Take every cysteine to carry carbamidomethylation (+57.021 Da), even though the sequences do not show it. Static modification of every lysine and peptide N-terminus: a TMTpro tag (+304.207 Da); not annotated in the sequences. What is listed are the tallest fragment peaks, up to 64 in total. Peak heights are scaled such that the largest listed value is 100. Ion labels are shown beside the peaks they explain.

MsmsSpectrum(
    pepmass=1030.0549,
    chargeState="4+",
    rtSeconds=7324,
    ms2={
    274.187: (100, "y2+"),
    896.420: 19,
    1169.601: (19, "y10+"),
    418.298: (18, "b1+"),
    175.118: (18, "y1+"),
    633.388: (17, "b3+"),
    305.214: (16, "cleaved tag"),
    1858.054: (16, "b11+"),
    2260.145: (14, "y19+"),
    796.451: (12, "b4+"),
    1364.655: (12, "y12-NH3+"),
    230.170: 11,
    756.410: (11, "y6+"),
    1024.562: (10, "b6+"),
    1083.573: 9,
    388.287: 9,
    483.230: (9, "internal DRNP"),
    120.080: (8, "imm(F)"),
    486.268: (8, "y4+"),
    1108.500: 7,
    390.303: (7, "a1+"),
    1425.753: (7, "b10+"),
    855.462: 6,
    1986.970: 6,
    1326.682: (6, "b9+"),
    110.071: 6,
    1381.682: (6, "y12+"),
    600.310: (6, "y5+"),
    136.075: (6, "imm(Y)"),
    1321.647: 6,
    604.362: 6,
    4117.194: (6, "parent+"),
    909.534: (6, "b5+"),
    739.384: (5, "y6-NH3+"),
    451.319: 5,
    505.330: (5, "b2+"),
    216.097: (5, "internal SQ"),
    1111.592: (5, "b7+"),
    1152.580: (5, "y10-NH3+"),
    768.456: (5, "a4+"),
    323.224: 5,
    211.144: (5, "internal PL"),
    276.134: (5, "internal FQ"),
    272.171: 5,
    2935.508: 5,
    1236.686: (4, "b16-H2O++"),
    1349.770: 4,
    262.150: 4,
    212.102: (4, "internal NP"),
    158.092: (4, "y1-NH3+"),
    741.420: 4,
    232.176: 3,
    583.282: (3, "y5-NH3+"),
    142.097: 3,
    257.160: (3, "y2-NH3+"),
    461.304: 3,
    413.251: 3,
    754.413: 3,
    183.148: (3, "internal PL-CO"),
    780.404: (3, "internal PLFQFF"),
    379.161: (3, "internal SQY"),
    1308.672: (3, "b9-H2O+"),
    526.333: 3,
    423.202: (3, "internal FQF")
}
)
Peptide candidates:
* LSQYLDSSQVKPLFQFFVPDALNDRNPDVR - 0.99
PTMs: only the fixed ones
Precursor error: -0.6 ppm
Matched intensity: 75%
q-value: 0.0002
From protein: Stalled ribosome sensor GCN1 (Gcn1, E9PVA8)
Species: Mus musculus
Residues the ladder does not order: S8-Q9, P12-V18, P19-D20, A21-D24, P27-D28

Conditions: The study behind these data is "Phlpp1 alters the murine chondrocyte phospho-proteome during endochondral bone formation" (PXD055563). The sample was prepared from Mus musculus. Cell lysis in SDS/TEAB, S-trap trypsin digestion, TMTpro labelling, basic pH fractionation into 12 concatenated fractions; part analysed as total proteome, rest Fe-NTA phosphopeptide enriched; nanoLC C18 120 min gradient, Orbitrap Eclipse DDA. The digest was prepared with trypsin.